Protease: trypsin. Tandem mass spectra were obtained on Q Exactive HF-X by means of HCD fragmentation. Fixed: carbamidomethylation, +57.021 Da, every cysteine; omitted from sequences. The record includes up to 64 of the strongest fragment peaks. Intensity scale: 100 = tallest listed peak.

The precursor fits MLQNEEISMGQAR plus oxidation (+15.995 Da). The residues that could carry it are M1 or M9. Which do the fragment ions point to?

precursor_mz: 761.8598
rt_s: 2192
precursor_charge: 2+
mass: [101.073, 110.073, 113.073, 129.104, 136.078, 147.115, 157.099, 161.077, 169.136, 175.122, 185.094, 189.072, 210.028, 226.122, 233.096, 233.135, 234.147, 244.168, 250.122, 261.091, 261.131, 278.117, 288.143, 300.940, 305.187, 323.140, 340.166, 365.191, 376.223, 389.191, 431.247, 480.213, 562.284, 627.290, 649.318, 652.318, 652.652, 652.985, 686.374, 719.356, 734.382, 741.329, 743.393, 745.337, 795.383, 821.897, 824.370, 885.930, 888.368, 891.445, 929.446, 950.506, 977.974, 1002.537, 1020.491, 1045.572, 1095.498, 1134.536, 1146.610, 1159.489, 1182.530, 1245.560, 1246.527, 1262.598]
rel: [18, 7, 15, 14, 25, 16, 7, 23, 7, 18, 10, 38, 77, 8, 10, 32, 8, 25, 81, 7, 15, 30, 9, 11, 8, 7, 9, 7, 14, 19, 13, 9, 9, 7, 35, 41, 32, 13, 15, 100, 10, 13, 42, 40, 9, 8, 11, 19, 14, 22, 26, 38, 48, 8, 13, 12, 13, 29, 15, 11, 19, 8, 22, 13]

There is a fit between y6 at 649.318, y8 at 891.445 and y10 at 1134.536 and M1, and none between y6 at 649.318, y8 at 891.445 and y10 at 1134.536 and M9. Site: M1. Peptide: M[Oxidation]LQNEEISMGQAR.

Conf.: 90%
Fragment annotation: 101.073 = imm(Q), 175.122 = y1, 233.135 = a2, 261.131 = b2, 389.191 = b3, 431.247 = y4, 562.284 = y5, 649.318 = y6, 891.445 = y8, 1020.491 = y9, 1134.536 = y10, 1245.560 = y11-NH3, 1262.598 = y11